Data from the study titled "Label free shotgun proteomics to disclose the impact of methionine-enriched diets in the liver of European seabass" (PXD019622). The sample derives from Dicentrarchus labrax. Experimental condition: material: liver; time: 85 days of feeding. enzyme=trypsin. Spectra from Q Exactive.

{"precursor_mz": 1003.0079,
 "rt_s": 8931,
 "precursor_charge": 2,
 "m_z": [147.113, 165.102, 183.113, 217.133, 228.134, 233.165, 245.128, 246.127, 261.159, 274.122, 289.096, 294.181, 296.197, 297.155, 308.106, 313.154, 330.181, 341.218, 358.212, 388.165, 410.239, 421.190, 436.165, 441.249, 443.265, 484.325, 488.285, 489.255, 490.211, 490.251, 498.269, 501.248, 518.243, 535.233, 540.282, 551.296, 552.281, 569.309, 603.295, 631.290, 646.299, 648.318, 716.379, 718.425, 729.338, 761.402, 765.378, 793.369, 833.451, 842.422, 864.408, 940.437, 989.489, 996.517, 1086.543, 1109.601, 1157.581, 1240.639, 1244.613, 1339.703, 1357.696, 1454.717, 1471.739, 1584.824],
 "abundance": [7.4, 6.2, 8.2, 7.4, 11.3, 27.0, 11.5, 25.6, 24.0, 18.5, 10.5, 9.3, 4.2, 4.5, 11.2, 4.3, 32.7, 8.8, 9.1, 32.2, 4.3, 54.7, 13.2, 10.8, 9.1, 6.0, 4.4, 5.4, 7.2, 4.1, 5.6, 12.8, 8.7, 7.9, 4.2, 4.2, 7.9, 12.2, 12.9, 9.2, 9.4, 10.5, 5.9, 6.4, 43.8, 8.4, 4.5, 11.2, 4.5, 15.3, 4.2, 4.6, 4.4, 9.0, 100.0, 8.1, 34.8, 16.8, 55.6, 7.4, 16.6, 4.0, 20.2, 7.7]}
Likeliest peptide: LFC(+57.02)LNLSAPFIC(+57.02)QFFK - 99%
Formula: C96H141N21O22S2 | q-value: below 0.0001 | Measured neutral mass: 2004.001 Da | Order taken from the database: L1-F2
Assignments: 147.11 y1 | 217.13 int(PF-CO) | 228.13 int(LN) | 233.17 a2 | 245.13 int(PF) | 246.13 int(C(+57.02)L-CO) | 261.16 b2 | 274.12 int(C(+57.02)L) | 289.10 int(C(+57.02)Q) | 294.18 y2 | 308.11 int(FC(+57.02)) | 341.22 int(LNL) | 358.21 int(PFI) | 388.17 int(C(+57.02)LN) | 421.19 b3 | 436.17 int(C(+57.02)QF) | 441.25 y3 | 501.25 int(C(+57.02)LNL) | 518.24 int(PFIC(+57.02)) | 535.23 int(FC(+57.02)LN) | 551.30 y4-H2O | 552.28 y4-NH3 | 569.31 y4 | 631.29 b5-NH3 | 646.30 int(PFIC(+57.02)Q) | 648.32 b5 | 729.34 y5 | 761.40 b6 | 793.37 int(PFIC(+57.02)QF) | 842.42 y6 | 989.49 y7 | 1086.54 y8 | 1157.58 y9 | 1244.61 y10 | 1357.70 y11 | 1454.72 y12-NH3 | 1471.74 y12 | 1584.82 y13